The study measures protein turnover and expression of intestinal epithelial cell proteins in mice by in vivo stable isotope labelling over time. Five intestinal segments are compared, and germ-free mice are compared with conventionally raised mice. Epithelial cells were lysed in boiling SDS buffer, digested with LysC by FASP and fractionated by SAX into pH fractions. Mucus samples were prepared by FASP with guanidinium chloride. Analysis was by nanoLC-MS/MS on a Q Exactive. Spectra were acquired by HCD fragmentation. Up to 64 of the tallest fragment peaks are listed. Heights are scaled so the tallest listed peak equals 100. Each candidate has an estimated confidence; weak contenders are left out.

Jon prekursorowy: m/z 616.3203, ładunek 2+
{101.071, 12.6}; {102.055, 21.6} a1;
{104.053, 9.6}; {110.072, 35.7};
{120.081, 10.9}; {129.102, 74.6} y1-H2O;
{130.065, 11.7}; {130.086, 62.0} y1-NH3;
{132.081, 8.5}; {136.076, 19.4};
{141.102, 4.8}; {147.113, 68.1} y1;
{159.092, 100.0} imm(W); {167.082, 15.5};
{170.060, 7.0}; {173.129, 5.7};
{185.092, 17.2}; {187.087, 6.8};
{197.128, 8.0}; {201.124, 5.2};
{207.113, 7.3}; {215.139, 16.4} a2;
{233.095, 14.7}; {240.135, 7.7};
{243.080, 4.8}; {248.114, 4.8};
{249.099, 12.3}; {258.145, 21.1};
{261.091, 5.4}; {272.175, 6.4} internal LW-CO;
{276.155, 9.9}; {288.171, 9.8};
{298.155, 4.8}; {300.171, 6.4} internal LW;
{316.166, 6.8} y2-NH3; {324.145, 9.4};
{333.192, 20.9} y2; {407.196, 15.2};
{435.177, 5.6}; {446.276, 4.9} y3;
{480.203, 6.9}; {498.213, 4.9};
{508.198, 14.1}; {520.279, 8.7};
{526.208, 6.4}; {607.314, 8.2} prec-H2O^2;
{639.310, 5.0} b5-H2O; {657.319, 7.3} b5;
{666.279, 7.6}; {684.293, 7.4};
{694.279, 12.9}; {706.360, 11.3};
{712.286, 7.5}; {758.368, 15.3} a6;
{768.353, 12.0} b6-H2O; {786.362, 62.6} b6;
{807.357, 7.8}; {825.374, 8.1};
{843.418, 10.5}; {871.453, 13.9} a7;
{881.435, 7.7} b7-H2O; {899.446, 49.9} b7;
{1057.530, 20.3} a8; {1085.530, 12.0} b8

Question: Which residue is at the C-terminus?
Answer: Lysine, i.e. K.

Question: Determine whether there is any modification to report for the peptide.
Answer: None.

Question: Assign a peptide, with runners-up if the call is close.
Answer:
* ELEREELWK [firm, 99%]
Probable co-eluting peptide: EMQHWIMEK [z=2] - b2 261.091, y2 276.155, y3 407.196, y4 520.279, b4 526.208, y5 706.360, b5 712.286, b6 825.374, y6 843.418